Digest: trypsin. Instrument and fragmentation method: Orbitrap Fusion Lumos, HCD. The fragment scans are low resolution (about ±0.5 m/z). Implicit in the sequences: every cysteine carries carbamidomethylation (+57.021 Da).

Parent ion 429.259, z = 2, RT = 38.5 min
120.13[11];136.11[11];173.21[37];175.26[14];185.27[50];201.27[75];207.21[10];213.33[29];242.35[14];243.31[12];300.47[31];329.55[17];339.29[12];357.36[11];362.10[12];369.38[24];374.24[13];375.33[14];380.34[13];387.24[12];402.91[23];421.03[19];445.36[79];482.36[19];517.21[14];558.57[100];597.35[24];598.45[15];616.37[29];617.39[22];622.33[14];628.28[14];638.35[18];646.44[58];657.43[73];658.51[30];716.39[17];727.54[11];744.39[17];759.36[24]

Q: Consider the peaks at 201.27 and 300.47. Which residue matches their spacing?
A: The distance between the peaks is 99.20, which fits the residue mass of valine (V), 99.07.

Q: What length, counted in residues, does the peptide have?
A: 8 residues in total.

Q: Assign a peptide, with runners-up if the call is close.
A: {"EAVLQGLK": "probable, 85%"}

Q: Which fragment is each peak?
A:
a2 173.21
b2 201.27
y2-H2O 242.35
b3 300.47
y6++ 329.55
y4 445.36
y5 558.57
y6 657.43
y6 13C 658.51

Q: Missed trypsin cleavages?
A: It has none.